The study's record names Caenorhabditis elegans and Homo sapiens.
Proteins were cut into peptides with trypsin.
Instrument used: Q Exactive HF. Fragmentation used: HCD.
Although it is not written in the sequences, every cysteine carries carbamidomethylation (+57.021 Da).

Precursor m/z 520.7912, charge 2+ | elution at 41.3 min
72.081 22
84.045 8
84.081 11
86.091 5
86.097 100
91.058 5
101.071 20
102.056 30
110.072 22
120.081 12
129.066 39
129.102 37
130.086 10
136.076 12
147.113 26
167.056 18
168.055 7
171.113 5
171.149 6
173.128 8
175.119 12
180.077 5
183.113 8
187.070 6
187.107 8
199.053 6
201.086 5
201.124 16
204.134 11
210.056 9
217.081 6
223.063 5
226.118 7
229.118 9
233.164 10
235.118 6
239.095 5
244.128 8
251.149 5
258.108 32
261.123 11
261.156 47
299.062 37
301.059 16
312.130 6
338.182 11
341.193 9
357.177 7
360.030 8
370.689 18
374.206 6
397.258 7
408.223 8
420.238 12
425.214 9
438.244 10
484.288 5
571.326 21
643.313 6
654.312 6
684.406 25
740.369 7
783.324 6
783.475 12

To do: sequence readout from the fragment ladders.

The precursor sits at m/z 520.7912 with charge 2+, so the neutral mass is 1039.568 Da.

y fragments, read from the C-terminus, starting with one water and one proton (19.018):
y1 147.113: +128.095 = K
y3 397.258: +250.145 = a mass that would fit H + L/I
y4 484.288: +87.030 = S
y5 571.326: +87.038 = S
y6 684.406: +113.080 = L/I
y7 783.475: +99.069 = V
MH+ - last y ion: 257.10 = a mass that would fit A + W, or C(+57.02) + P, or E + Q

Reading from the N-terminal end, the b series starts at a proton (1.007):
b ion 129.066: +128.059 = a mass that would fit Q, or A + G
b ion 258.108: +129.042 = E
b ion 357.177: +99.069 = V

The steps fix (128.059 Da)EVLSS(250.145 Da)K, where a mass stands for residues that they leave open. Leu and Ile weigh the same, so both are written L.

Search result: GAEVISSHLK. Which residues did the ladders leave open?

128.059 Da is GA, whose residues add up to 128.059.
250.145 Da is HL, whose residues add up to 250.143.
Calculated mass 1039.566 Da; observed 1039.568 Da.

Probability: 0.99
Matched peaks:
mz,ion
72.081,V immonium
84.045,E-H2O immonium
84.081,K-NH3 immonium
86.097,L/I immonium
101.071,a2
102.056,E immonium
110.072,H immonium
129.066,b2
129.102,y1-H2O
130.086,y1-NH3
147.113,y1
258.108,b3
312.130,internal SSH
338.182,internal SHL
357.177,b4
397.258,y3
425.214,internal ISSH
484.288,y4
571.326,y5
684.406,y6
783.475,y7